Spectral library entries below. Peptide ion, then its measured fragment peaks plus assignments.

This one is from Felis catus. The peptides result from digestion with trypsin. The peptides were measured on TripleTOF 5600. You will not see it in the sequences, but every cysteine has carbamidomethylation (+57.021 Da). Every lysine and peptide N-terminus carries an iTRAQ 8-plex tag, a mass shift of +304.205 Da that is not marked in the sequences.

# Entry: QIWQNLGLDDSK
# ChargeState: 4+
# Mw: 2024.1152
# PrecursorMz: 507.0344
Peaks
130.064/11 136.075/11 139.089/10
141.094/20 143.113/31 145.104/23
147.107/14 149.117/10 153.108/33
157.099/13 159.091/85(Imm-W) 163.102/11
170.060/20 183.113/10 185.061/11
187.087/9 188.153/10 201.180/40
203.184/36 205.193/21 215.127/10
219.188/18 219.202/24 221.191/18
223.200/13 228.134/10 229.129/10
243.117/10 268.122/10 269.128/10
300.171/11 304.224/13 305.210/17(intact tag)
362.225/19 388.268/11 405.279/20(a1+)
418.291/13 420.234/9 432.261/10
433.259/100 433.277/60(b1+) 450.313/13
451.298/20 451.318/57(y1+) 452.284/20
468.282/10 475.314/17 518.353/23(a2+)
534.325/14 538.345/16(y2+) 546.336/21
546.365/43(b2+) 565.370/17 599.221/12
661.392/10 696.376/9 713.299/9
732.435/11(b3+) 768.381/11 780.419/9
841.339/10 842.358/11 860.478/9(b4+)
974.524/9(b5+)
Confidence in the match: 99%

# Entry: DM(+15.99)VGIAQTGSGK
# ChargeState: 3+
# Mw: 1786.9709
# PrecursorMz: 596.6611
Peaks
110.072/45 143.110/28 145.104/24
158.079/42 159.092/24 160.091/64
162.095/57 163.098/77 175.117/24
201.182/27 219.193/24 253.089/15
305.211/9(intact tag) 323.220/24 326.172/13
362.190/9 420.250/53(b1+) 425.220/27
451.319/22(y1+) 498.216/9 503.272/12
507.237/10 508.343/15(y2+) 535.266/100
567.275/27(b2+) 644.320/12 644.334/16
651.393/10 652.404/27(y4+) 655.321/20
659.367/33(b4-CH4SO+) 672.307/24 672.320/18
673.337/12 722.365/18 723.367/60(b4+)
742.336/9 753.403/9 753.453/12(y5+)
772.454/18(b5-CH4SO+) 808.457/16(a5+) 836.456/19(b5+)
843.481/18 902.402/33 903.365/19
907.473/12(b6+) 912.443/6 935.504/6(y7-NH3+)
952.516/6 968.443/6 980.466/6
1015.432/26 1015.464/18 1114.470/6
1114.552/12
Confidence in the match: 99%

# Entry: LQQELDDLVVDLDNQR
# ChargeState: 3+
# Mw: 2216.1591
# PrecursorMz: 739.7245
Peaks
136.075/9 141.093/8 143.100/8
145.107/8 159.094/8 171.151/7
175.118/20(y1+) 201.124/10(internal LD-CO) 201.184/17
219.192/11 229.118/14(internal LD) 240.098/11
258.104/9 259.096/8 286.155/12(y2-NH3+)
303.181/15(y2+) 304.224/8 305.209/21
328.180/9 344.140/20 376.257/14
383.170/12 400.198/12(y3-NH3+) 402.230/10
417.211/45 417.226/48(y3+) 418.295/100(b1+)
433.272/11 451.315/20 518.352/8(a2+)
532.239/15 532.255/11(y4+) 546.349/77(b2+)
628.294/8(y5-NH3+) 645.333/65(y5+) 646.309/8
646.326/9 646.350/8 646.424/9(a3+)
674.395/25 674.419/40(b3+) 743.335/9(y6-NH3+)
760.362/68(y6+) 761.347/19 775.459/11
803.442/45 803.462/23(b4+) 803.481/27
859.384/28 859.414/97(y7+) 859.445/67
916.519/8 958.479/22 958.504/30(y8+)
1031.523/7 1031.556/8(b6+) 1031.594/8
1146.545/60 1146.583/82(b7+) 1146.630/56
1146.673/9 1259.655/8 1259.689/16(b8+)
1477.902/12
Confidence in the match: 99%

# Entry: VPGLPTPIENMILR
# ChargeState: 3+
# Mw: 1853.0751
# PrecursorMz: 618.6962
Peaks
139.086/5 141.092/3 145.101/11
147.109/5 155.081/8(internal PG) 171.111/10(internal GL)
175.119/13(y1+) 181.098/9 183.149/16(internal LP-CO)
199.110/5 201.184/6 209.093/8
211.143/6(internal LP) 215.139/4 244.093/8(internal EN)
246.093/4(internal NM) 285.214/4 288.205/5(y2+)
305.194/4 305.210/11 305.224/7
375.125/4 376.284/10(a1+) 403.279/6
404.276/100(b1+) 418.291/4 418.306/4
451.321/6 454.230/4(internal PIEN) 488.206/4
501.319/3 509.286/5 532.330/7(y4+)
535.316/4 558.346/24(b3+) 558.371/7
565.258/4 574.344/3 585.262/6
634.364/3 643.437/5 643.458/4
646.351/3 646.381/14(y5+) 671.424/7
671.443/11(b4+) 687.397/4 696.297/4
758.388/4(y6-NH3+) 775.413/27(y6+) 776.395/5
776.447/4 872.543/4 888.504/15(y7+)
889.479/5 985.498/4 985.525/11
985.553/35(y8+) 985.588/14 1042.590/3
1086.581/4(y9+) 1096.580/4 1165.662/4(y10-H2O+)
1183.637/9(y10+)
Confidence in the match: 99%

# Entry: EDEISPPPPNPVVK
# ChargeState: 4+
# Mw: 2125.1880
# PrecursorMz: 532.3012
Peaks
126.055/12 136.076/20 141.095/11
143.099/12 143.109/10 145.108/12
149.116/9 157.096/9 159.107/13
160.086/10 162.094/21 163.099/40
163.111/15 169.133/13 175.119/12
195.112/8 201.183/37 203.182/14
205.192/18 212.101/9 215.126/12
219.194/20 221.194/21 223.202/11
305.209/20 309.154/19(internal PPN) 315.152/10
407.226/17 420.244/22 431.207/9
433.303/9 434.253/46(b1+) 451.304/25
451.317/70(y1+) 451.341/9 476.270/10
503.266/31 505.299/17 535.262/12
549.267/33 549.286/34(b2+) 549.306/10
550.365/9 550.394/31(y2+) 562.319/12
564.401/12 580.387/12 604.362/8
637.401/14 650.323/26(a3+) 678.284/13
678.326/100(b3+) 691.331/9 746.507/13(y4+)
761.426/13 762.366/10 763.401/10
791.395/13(b4+) 792.417/11 860.432/9(b5-H2O+)
861.411/12 878.440/14(b5+) 920.448/10
1055.648/12
Confidence in the match: 99%